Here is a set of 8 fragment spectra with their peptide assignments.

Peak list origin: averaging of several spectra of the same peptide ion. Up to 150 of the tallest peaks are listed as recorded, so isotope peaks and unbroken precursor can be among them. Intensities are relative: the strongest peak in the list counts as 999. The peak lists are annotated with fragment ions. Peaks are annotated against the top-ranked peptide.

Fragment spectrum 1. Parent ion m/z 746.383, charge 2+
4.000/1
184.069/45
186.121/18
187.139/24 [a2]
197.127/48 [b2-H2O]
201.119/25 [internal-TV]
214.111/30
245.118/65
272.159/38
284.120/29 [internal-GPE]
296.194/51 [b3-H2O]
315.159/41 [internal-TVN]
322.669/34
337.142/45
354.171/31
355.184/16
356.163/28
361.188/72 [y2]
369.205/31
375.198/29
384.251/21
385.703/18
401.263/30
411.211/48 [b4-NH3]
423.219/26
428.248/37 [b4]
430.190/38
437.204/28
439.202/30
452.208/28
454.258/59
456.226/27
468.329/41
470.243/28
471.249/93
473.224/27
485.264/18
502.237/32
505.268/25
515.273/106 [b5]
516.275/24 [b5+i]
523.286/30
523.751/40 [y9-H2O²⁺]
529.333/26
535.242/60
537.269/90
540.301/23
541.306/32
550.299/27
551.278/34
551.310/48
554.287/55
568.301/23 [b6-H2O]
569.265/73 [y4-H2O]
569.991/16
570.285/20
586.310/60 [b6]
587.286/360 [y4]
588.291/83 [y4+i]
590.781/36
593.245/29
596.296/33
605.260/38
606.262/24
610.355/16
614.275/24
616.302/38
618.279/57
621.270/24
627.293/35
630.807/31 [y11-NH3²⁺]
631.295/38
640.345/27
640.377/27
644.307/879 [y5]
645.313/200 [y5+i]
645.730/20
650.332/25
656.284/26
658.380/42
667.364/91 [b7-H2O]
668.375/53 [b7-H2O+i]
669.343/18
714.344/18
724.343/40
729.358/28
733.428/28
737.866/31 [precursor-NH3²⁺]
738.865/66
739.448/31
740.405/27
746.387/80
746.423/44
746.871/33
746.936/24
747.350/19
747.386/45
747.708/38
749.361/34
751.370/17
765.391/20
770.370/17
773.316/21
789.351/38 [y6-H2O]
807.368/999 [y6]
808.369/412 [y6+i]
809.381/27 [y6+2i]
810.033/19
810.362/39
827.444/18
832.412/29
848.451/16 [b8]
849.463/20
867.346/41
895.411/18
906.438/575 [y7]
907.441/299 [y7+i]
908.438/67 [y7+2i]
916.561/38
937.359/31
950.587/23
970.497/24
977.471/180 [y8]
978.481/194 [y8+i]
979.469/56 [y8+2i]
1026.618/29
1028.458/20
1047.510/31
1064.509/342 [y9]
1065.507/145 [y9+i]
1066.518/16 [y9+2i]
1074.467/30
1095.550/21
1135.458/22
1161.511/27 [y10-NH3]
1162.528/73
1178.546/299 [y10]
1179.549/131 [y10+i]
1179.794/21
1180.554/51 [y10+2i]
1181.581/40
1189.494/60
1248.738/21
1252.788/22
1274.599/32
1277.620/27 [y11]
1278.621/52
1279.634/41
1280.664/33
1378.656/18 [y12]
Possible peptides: {"LTVNSAVYGPEWR": 0.99}
Chemical formula: C68H102N18O20; Monoisotopic mass: 1490.7518 Da; Bonds covered: 10 of 12

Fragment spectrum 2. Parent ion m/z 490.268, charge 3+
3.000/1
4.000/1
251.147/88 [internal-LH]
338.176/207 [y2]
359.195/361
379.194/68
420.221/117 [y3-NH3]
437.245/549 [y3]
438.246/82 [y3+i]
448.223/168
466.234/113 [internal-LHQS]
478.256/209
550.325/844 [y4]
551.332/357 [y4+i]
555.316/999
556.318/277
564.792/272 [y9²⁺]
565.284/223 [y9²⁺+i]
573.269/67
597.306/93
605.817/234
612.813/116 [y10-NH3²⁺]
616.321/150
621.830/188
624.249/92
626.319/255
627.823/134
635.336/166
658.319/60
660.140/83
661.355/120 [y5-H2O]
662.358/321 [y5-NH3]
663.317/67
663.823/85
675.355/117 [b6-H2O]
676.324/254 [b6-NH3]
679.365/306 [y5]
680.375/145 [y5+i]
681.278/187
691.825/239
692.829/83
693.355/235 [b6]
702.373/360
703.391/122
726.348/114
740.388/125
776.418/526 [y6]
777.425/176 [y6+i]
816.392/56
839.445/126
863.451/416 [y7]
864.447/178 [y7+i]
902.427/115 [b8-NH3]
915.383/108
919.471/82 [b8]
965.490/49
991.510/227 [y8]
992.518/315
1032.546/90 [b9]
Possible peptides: {"NILHQSPELVYR": 0.99}
Chemical formula: C66H105N19O19; Monoisotopic mass: 1467.7834 Da; Bonds covered: 8 of 11

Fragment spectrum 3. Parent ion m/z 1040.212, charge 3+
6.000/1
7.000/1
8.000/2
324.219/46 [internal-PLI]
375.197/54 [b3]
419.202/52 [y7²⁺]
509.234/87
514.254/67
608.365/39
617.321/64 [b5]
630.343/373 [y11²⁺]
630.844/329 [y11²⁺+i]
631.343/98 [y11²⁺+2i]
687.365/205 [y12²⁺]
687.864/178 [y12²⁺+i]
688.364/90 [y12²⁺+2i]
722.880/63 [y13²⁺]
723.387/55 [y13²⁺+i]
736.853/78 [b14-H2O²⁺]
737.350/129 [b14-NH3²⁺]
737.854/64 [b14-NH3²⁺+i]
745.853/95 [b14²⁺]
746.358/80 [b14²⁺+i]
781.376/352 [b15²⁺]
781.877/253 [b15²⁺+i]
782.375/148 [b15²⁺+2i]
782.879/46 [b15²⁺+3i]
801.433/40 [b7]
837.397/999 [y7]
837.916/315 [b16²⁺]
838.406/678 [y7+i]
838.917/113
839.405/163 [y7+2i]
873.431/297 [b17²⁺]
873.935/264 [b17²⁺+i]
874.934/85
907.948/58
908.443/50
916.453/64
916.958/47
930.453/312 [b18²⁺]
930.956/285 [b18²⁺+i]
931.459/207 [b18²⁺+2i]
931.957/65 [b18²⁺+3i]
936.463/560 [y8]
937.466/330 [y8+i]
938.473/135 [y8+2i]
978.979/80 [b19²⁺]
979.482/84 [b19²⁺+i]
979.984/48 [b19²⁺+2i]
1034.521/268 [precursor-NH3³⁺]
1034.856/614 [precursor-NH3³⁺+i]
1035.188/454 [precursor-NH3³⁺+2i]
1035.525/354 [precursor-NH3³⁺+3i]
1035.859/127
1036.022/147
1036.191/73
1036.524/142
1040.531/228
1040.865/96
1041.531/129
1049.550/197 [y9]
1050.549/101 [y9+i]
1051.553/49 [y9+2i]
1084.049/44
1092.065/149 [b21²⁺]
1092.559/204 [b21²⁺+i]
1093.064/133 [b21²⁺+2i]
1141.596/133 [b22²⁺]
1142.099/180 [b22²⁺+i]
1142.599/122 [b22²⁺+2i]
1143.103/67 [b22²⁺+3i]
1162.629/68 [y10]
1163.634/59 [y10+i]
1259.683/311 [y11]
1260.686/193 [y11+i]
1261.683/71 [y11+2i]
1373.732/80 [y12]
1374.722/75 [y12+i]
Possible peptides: {"NFLLEALHSTGYSGALANPLIVPEYSVSR": 0.90}
Chemical formula: C142H220N36O43; Monoisotopic mass: 3117.6135 Da; Bonds covered: 12 of 28

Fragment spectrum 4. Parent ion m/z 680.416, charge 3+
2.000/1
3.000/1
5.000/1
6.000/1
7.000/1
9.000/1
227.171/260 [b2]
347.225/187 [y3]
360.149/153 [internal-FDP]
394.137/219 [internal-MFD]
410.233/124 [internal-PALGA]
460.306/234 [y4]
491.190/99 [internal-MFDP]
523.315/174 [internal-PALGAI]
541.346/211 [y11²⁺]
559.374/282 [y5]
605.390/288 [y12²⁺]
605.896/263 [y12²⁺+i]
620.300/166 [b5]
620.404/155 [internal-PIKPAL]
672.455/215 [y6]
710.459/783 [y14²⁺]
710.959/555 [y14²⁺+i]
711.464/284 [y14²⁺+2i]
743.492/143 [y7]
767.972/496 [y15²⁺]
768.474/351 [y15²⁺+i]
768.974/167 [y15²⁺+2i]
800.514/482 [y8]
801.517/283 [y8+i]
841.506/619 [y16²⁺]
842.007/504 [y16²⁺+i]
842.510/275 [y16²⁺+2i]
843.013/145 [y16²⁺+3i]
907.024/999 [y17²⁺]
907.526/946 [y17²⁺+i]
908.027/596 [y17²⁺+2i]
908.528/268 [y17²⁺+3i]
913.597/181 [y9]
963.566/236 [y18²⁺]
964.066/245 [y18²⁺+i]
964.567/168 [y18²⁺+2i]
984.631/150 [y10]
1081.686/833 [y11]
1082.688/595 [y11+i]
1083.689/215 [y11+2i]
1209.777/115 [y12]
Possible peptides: {"LLMFDPIKPALGAIVLSLK": 0.99}
Chemical formula: C98H167N21O23S; Monoisotopic mass: 2038.2264 Da; Bonds covered: 15 of 18

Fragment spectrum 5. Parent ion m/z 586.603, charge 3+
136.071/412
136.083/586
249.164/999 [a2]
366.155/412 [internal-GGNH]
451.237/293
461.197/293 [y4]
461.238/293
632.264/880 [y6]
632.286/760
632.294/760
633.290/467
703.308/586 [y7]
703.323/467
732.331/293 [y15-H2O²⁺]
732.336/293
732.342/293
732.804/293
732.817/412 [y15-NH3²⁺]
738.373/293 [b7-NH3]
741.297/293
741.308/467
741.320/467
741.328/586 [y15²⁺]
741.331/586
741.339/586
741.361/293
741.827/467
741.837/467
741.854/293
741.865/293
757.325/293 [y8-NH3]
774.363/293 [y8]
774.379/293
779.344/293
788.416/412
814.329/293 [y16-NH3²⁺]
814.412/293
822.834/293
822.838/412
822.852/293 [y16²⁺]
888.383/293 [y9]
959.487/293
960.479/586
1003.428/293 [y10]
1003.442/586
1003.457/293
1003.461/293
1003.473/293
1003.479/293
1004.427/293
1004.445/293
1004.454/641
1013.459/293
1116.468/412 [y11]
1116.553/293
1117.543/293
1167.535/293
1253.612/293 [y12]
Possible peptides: {"LYGGNHIDNAAGNGNDR": 0.99}
Chemical formula: C71H108N26O27; Monoisotopic mass: 1756.7877 Da; Bonds covered: 10 of 16

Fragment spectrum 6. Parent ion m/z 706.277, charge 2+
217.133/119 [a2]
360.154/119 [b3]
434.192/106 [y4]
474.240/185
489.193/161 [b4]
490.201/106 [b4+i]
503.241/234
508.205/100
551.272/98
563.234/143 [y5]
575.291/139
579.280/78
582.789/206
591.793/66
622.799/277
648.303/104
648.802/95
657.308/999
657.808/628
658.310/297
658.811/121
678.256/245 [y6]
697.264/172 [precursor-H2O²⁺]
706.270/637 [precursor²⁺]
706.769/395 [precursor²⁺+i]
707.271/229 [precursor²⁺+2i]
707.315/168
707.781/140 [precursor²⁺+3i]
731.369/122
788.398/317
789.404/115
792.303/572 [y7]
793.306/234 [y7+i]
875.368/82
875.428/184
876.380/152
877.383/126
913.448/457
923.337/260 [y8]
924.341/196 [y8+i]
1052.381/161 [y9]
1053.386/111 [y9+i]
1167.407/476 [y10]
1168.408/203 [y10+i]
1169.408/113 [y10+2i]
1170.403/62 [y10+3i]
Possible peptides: {"MLDEMNDESDGR": 0.99}
Chemical formula: C53H86N16O25S2; Monoisotopic mass: 1410.5391 Da; Bonds covered: 7 of 11

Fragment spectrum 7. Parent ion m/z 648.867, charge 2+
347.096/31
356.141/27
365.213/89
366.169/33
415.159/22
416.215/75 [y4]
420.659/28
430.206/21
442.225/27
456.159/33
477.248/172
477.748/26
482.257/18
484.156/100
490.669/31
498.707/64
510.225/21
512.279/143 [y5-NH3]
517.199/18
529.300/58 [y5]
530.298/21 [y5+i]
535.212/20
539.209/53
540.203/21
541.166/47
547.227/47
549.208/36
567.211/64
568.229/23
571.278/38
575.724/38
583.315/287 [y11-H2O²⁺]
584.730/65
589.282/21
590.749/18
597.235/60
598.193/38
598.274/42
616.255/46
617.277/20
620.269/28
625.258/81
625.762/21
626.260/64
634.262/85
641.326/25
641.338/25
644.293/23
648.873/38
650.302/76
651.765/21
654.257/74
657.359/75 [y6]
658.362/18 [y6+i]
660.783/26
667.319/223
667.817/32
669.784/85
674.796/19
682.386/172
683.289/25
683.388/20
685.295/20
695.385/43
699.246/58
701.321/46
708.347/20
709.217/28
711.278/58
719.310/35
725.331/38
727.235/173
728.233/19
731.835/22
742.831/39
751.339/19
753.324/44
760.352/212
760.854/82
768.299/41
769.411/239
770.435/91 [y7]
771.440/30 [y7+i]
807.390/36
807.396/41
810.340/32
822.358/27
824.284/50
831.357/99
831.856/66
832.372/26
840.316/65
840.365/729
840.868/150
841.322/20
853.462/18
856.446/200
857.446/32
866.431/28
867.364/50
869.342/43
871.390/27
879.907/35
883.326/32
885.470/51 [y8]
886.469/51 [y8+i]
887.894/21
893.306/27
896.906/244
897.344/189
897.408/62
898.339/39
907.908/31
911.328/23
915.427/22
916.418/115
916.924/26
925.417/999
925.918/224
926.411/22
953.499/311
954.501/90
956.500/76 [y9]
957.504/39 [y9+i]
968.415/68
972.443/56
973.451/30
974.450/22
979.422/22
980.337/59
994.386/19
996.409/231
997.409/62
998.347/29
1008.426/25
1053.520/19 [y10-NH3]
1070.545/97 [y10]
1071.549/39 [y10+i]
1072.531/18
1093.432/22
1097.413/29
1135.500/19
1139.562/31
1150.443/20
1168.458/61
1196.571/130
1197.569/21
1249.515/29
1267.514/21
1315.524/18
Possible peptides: {"LLNADIQIGSPR": 0.90}
Chemical formula: C56H97N17O18; Monoisotopic mass: 1295.7197 Da; Bonds covered: 7 of 11

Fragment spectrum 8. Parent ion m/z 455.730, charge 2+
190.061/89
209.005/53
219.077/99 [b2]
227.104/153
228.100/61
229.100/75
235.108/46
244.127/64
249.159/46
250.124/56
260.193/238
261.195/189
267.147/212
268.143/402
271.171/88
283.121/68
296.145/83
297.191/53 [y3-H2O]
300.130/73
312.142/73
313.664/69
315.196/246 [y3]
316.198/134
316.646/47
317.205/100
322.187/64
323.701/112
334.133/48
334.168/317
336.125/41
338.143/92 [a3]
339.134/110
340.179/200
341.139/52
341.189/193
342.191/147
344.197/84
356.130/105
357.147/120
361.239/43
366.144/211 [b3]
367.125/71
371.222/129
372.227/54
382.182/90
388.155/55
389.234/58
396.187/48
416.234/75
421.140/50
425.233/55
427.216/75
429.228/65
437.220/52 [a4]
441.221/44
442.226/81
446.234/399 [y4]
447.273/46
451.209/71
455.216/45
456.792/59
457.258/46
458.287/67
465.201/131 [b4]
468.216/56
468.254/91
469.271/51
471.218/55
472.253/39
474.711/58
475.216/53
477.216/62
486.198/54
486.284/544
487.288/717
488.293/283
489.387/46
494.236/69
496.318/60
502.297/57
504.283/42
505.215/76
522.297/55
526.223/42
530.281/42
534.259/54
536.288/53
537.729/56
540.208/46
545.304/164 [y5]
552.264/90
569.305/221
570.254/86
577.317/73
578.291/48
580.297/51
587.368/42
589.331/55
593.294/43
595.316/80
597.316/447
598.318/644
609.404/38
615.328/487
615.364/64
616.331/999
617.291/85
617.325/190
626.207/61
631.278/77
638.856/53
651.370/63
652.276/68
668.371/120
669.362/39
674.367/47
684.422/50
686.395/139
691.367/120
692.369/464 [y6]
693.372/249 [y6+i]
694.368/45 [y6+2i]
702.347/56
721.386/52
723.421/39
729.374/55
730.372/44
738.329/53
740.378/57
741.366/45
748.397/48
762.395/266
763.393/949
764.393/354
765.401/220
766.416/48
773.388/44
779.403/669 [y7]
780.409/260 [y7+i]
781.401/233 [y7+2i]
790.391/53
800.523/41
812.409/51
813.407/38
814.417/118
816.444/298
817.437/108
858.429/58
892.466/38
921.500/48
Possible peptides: {"MSFVMPAK": 0.99}
Chemical formula: C41H67N9O10S2; Monoisotopic mass: 909.4452 Da; Bonds covered: 5 of 7

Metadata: Taxon: Zea mays. Precursor fragmentation: CID.